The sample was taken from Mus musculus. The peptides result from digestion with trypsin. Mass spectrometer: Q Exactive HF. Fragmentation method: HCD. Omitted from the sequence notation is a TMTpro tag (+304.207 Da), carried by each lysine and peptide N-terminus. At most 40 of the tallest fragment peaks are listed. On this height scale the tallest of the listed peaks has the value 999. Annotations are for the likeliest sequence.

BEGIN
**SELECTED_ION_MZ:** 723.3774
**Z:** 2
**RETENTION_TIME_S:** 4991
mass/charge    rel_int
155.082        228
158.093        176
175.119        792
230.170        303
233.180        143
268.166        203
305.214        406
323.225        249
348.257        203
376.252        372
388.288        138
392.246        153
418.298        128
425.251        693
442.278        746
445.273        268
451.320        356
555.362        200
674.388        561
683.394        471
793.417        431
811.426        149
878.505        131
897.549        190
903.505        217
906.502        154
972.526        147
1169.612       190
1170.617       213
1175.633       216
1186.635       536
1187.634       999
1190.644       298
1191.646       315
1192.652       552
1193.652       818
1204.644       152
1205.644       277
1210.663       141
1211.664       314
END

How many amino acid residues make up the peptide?
10 residues.

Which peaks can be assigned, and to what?
y(1)-NH3 (158.09) | y(1) (175.12) | internal LPG (268.17) | whole tag (305.21) | a(1) (348.26) | b(1) (376.25) | y(4)-NH3 (425.25) | y(4) (442.28) | b(2)-H3PO4 (445.27) | y(5) (555.36) | precursor-H3PO4++ (674.39) | b(5)-H3PO4 (793.42) | y(8) (903.51) | b(6)-H3PO4 (906.50) | y(9)-H3PO4 (972.53)

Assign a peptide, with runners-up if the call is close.
AS(ph)FSNLPGLR
Confidence in the match: high, 95%

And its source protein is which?
G-protein-signaling modulator 2 (Gpsm2, Q8VDU0), residues 563 to 572.